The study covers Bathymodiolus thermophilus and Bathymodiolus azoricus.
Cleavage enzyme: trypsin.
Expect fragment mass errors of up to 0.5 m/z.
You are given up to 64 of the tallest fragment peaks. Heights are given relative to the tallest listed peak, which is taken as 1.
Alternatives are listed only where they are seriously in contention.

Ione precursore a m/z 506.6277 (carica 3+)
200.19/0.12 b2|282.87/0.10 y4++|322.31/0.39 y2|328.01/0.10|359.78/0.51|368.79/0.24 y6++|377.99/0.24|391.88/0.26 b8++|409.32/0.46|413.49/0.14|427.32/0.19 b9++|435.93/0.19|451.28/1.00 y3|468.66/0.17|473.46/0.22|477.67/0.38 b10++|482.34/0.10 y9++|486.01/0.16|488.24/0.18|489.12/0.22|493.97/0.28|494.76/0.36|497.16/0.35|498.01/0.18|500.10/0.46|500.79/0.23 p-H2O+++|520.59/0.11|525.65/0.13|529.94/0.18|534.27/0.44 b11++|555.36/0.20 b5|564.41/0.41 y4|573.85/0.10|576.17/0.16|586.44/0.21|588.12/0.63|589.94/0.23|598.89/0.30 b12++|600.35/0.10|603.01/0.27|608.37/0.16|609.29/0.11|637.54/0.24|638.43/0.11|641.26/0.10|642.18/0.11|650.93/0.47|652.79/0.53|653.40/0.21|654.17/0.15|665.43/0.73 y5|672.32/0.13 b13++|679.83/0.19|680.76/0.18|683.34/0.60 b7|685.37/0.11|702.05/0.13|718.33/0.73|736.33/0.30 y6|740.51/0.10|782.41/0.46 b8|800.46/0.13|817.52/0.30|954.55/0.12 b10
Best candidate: AKEILGAVATLEFR
Probability correct: 99%
PTMs: none; Formula: C69H116N18O20; Precursor mass error: -0.0 ppm; Explained intensity: 39%; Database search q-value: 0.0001; Precursor neutral mass: 1516.861 Da